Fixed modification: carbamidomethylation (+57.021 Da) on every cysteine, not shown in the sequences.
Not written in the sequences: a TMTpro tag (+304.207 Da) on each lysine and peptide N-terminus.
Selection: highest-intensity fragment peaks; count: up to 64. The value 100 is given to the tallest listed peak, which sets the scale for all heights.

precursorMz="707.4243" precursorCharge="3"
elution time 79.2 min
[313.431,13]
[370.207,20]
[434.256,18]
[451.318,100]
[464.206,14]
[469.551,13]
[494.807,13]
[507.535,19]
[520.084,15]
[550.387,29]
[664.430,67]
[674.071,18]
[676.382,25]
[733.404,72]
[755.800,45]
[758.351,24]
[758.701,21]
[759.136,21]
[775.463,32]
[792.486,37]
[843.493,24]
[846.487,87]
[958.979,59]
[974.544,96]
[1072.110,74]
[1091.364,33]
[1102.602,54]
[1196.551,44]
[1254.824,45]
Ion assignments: 451.318 -> y1, 550.387 -> y2, 664.430 -> y3, 792.486 -> y4, 434.256 -> b1, 676.382 -> b3, 733.404 -> b4, 846.487 -> b5, 974.544 -> b6, 1102.602 -> b7, 775.463 -> y4-NH3, 370.207 -> internal LQQ
Proposed sequence: ELEGLQQLLQNVK, 99%
Calculated monoisotopic mass: 2119.2498 Da
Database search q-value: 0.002
Residues the ladder does not order: L2-E3

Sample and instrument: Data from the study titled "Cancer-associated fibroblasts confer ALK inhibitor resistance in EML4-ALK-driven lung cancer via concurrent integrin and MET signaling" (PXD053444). Material from Homo sapiens was analysed. Experimental condition: run type: fraction series; extract: whole proteome (no phospho-enrichment); tmt channels: vehicle (DMSO) or ALK inhibitor (AL1), monoculture or coculture with fibroblasts, 4 replicates each; fraction: 21. The enzyme used for digestion was trypsin. Instrument: Q Exactive.